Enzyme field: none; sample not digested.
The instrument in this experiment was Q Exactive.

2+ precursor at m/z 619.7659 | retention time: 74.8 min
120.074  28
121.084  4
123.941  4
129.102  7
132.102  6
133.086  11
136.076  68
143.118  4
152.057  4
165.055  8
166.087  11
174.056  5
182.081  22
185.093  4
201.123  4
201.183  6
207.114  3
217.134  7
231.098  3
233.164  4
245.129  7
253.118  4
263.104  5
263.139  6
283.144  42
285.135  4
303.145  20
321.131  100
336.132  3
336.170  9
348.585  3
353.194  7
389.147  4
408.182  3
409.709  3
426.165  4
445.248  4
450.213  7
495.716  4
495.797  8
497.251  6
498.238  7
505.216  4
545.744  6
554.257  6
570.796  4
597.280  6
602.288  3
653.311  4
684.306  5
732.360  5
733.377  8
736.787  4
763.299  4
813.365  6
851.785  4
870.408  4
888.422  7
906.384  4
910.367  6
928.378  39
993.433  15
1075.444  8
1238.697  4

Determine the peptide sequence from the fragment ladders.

Precursor neutral mass is 1237.517 Da (m/z 619.7659, charge state 2+).

In the y series, reading runs from the C-terminus and begins at water plus a proton (19.018):
y1 166.087: +147.069 = F
y2 303.145: +137.058 = H
y3 450.213: +147.068 = F
y4 597.280: +147.067 = F
y5 684.306: +87.026 = S
y6 813.365: +129.059 = E
y7 928.378: +115.013 = D
y8 1075.444: +147.066 = F
From the last y ion to the intact peptide (MH+): 163.08 = Y

Match = YFDESFFHF, mass (calc.) = 1237.508 Da.

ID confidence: almost certain, 99%
Annotated peaks: 136.076: Y immonium | 166.087: y1 | 283.144: a2 | 285.135: y2-18 | 303.145: y2 | 426.165: b3 | 450.213: y3 | 597.280: y4 | 684.306: y5 | 813.365: y6 | 910.367: y7-18 | 928.378: y7 | 1075.444: y8